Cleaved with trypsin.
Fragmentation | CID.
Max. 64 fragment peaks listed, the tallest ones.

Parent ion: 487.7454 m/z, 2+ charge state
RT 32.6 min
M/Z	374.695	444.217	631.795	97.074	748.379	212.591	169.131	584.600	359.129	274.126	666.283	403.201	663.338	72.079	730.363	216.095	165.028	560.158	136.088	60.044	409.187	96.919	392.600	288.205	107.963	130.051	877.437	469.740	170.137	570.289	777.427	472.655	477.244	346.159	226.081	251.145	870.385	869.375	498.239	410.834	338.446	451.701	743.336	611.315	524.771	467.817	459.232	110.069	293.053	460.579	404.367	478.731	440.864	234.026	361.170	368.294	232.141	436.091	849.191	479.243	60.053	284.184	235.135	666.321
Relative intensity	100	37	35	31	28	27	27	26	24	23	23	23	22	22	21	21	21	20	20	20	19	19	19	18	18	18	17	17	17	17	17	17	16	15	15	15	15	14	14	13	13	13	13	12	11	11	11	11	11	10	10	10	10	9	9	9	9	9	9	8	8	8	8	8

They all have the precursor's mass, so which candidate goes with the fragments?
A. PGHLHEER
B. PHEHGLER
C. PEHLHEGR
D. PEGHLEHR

The answer is PEHLHEGR, option C.

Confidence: confident
Labelled peaks: imm. H 110.07; y2 232.14; y6 2+ 374.70; b4-H2O 459.23; b4 477.24; precursor-H2O 2+ 478.73; y4 498.24; y5 611.32; y6-H2O 730.36; b6 743.34; y6 748.38; y7 877.44